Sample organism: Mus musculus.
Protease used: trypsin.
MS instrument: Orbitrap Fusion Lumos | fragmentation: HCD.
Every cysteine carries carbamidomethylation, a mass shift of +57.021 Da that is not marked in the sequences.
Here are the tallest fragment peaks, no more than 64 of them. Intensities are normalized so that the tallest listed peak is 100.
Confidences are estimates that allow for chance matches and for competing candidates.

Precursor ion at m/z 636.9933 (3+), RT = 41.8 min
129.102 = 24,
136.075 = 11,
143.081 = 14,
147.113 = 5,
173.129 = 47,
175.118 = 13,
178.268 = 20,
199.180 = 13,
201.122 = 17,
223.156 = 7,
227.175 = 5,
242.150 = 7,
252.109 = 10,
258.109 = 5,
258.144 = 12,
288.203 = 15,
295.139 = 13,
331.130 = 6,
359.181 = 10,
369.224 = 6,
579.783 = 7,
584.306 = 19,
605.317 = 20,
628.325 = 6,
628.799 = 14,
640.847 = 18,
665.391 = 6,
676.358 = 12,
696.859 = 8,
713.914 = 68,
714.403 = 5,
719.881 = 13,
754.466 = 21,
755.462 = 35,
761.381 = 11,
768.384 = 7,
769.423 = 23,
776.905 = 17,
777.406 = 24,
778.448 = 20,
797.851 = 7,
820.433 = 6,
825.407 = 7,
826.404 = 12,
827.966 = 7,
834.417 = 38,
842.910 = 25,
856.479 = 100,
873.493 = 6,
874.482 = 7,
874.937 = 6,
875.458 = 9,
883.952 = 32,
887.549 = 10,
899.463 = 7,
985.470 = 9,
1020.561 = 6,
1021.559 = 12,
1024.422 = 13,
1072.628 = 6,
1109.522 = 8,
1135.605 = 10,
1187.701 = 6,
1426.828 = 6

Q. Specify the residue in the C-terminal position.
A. R, arginine.

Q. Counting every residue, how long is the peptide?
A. The peptide is 17 residues long.

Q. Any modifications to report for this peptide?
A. Modified: yes (carbamylation on the N-terminus).

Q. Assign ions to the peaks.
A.
136.075 immonium Y
143.081 b1
175.118 y1
242.150 b2
258.144 internal LGS
369.224 y3
584.306 y10++
640.847 y11++
676.358 y12++
719.881 y13++
768.384 y14-NH3++
776.905 y14++
777.406 y14++ iso1
825.407 y15-H2O++
834.417 y15++
874.937 y16-H2O++
883.952 y16++

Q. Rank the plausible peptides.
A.
- [Carbamyl]-VVDNSALGSTPYHRPPR - 85%

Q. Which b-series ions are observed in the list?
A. b1 and b2.

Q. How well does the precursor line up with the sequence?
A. We calculate m/z 636.9940, so the error is -1.1 ppm.

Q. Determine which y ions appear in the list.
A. y1, y3, y10, y11, y12, y13, y14, y15 and y16.

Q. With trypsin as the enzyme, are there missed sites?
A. No missed cleavages.